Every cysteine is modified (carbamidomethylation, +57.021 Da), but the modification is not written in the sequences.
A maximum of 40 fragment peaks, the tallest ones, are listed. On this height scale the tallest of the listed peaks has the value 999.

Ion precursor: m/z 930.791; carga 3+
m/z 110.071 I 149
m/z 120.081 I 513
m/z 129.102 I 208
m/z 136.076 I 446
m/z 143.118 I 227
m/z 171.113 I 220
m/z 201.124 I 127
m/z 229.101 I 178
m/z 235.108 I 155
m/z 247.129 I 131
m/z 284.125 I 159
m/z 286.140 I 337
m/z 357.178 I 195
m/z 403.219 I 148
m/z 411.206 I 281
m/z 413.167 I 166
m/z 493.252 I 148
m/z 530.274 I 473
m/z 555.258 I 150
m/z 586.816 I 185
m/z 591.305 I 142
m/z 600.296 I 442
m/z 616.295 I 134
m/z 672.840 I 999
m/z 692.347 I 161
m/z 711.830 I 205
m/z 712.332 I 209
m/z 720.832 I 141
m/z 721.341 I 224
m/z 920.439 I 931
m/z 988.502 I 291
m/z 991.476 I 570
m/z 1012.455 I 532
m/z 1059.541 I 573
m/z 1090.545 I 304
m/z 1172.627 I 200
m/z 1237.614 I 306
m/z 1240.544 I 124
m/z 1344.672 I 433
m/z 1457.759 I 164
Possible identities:
#1 MHAFLPEGEPMVTLFVAPMTSVEEK, probability 90%
Formula: C126H196N28O37S3
Calculated monoisotopic mass: 2789.3478 Da
Explained intensity: 52%
Backbone bonds with an ion: 10 of 24
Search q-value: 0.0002
Observed mass: 2789.351 Da
Residues the ladder does not order: M1-L5, P6-E9, V12-T13, P18-M19, T20-K25
Fragment ions:
y6	692.347
y8	920.439
y9	991.476
y10	1090.545
y11	1237.614
b5	600.296
b9	1012.455
b10++	555.258
b11	1240.544
b13++	720.832
y1-H2O	129.102
b13-H2O++	711.830
int(VA-CO)	143.118
int(VA)	171.113
int(VT)	201.124
int(PM)	229.101
int(PEG)	284.125
int(PEGE)	413.167
immonium H	110.071
immonium F	120.081
b13-H2O++ iso1	712.332

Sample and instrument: Protease for the digest: trypsin. Fragmentation was carried out by HCD, with Orbitrap Exploris 480 as the instrument.